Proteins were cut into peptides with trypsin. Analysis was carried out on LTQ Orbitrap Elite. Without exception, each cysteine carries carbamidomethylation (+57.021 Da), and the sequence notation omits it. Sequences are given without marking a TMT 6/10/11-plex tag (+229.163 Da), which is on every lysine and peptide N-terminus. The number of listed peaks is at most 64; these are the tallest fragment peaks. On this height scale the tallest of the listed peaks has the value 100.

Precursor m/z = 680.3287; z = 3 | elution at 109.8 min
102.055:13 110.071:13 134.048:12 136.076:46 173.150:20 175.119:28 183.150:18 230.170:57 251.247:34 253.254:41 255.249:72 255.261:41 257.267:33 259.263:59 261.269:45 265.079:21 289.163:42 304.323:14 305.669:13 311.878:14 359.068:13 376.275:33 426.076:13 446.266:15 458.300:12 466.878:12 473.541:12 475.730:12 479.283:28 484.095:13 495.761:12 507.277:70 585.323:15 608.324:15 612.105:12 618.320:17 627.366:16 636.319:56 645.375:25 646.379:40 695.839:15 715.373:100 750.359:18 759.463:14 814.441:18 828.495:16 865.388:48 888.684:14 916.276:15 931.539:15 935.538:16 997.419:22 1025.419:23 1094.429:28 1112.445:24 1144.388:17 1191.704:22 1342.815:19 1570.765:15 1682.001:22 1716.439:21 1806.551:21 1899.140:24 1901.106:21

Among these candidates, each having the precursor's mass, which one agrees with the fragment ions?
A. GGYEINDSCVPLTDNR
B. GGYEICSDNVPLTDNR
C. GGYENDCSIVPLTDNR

Answer: C
Count of matched b and y ions: 7 for A, 7 for B and 11 for C.

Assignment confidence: high
Fragment annotation: {"y6": 715.373, "b3": 507.277, "intact tag": 230.170, "b4": 636.319, "b6": 865.388, "Y immonium": 136.076, "y2": 289.163, "y1": 175.119, "a3": 479.283, "b8": 1112.445, "b7": 1025.419, "a7": 997.419, "y7": 814.441, "b5": 750.359, "y5": 618.320, "a4": 608.324, "E immonium": 102.055}